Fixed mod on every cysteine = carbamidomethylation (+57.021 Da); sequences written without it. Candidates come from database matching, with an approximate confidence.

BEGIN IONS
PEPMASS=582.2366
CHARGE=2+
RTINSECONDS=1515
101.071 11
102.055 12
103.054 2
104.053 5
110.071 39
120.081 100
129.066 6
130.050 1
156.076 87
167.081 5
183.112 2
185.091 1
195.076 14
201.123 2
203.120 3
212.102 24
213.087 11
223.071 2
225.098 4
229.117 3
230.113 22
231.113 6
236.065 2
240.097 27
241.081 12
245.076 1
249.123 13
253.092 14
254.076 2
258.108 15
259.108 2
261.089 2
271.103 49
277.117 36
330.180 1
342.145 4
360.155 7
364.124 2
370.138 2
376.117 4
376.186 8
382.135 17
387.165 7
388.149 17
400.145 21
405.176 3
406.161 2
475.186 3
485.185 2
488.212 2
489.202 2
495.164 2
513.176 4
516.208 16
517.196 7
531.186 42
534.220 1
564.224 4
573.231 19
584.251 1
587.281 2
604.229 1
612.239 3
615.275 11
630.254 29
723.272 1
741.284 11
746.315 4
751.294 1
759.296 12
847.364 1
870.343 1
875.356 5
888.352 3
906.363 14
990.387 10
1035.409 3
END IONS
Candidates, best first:
1. QEFEVMEDH | secure
Elemental formula: C49H70N12O19S
Theoretical neutral mass: 1162.4601 Da
Share of listed intensity explained: 88%
Backbone bonds with an ion: 8 of 8
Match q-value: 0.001
Taxon: Homo sapiens
Termini: one end was not made by the enzyme
Residues whose order the peaks leave open: none
Fragment matches: {"y1": 156.076, "y2": 271.103, "y3": 400.145, "y4": 531.186, "y5": 630.254, "y6": 759.296, "y7": 906.363, "y8": 1035.409, "b2": 258.108, "b3": 405.176, "b4": 534.220, "y2-18": 253.092, "y3-18": 382.135, "y4-18": 513.176, "y5-18": 612.239, "y6-18": 741.284, "y7-18": 888.352, "b2-18": 240.097, "b2-17": 241.081, "b3-18": 387.165, "b3-17": 388.149, "b4-18": 516.208, "b4-17": 517.196, "b5-18": 615.275, "b6-18": 746.315, "b7-18": 875.356, "b8-18": 990.387, "a1": 101.071, "a2": 230.113, "precursor-18(2+)": 573.231, "internal-EV-28": 201.123, "internal-VM-28": 203.120, "internal-EV": 229.117, "internal-VM": 231.113, "internal-ED": 245.076, "internal-EF-28": 249.123, "internal-EF-18": 259.108, "internal-ME": 261.089, "internal-EF": 277.117, "internal-EVM-18": 342.145, "internal-EVM": 360.155, "internal-MED": 376.117, "internal-FEV": 376.186, "internal-EFE": 406.161, "internal-VMED": 475.186, "internal-EVME": 489.202, "imm E": 102.055, "imm M": 104.053, "imm H": 110.071, "imm F": 120.081}

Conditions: Organism: Homo sapiens. Recorded for this sample: material: recombinant tau 0N4R protein; genotype: wild type tau; treatment: PKA then SAPK4 phosphorylation. Cleavage enzyme: trypsin. Data were collected on Q Exactive.